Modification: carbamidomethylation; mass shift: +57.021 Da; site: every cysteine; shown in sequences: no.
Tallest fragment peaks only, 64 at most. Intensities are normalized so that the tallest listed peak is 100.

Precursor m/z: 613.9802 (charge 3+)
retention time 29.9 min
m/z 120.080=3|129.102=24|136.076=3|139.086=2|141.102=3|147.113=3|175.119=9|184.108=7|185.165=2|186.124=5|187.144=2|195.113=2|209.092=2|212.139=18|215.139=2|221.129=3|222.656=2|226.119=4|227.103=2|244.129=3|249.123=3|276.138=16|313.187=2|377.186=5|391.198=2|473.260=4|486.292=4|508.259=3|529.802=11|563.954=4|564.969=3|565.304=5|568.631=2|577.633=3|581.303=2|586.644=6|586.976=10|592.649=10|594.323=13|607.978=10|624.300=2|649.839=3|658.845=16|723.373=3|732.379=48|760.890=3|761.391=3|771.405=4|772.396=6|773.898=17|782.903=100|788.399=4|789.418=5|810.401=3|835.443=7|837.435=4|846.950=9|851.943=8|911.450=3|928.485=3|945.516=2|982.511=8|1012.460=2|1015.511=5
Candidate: M[Oxidation]KTFEELGVSEEIRR, near certain
Elemental formula: C78H130N22O27S
Calculated monoisotopic mass: 1838.9196 Da
Precursor mass error: -0.5 ppm
Explained intensity: 69%
Bonds covered: 10 of 14
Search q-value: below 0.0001
Neutral mass: 1838.919 Da
Residues the ladder does not order: G8-V9, S10-E12, I13-R14
Fragment matches: 175.12 [y1] | 222.66 [y3^2] | 789.42 [y6] | 945.52 [y8] | 473.26 [y8^2] | 529.80 [y9^2] | 594.32 [y10^2] | 658.85 [y11^2] | 732.38 [y12^2] | 782.90 [y13^2] | 846.95 [y14^2] | 564.97 [y14^3] | 276.14 [b2] | 377.19 [b3] | 771.41 [y6-18] | 772.40 [y6-17] | 928.49 [y8-17] | 649.84 [y11-18^2] | 723.37 [y12-18^2] | 773.90 [y13-18^2] | 212.14 [b2-64] | 313.19 [b3-64] | 592.65 [p-64^3] | 607.98 [p-18^3] | 221.13 [internal-TF-28] | 226.12 [internal-GVS-18] | 244.13 [internal-GVS] | 249.12 [internal-TF] | 120.08 [imm(F)] | 565.30 [y14^3 M+1]

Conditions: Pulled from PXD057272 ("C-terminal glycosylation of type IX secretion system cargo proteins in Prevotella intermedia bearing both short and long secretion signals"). The sample under study is from Prevotella intermedia ATCC 25611 = DSM 20706. The sample: strain: ATCC 25611; medium: brain-heart infusion and tryptic soy broth with hemin, vitamin K and cysteine; time: 24 h growth. The protein sample was treated with trypsin for digestion. Instrument used: Orbitrap Fusion Lumos.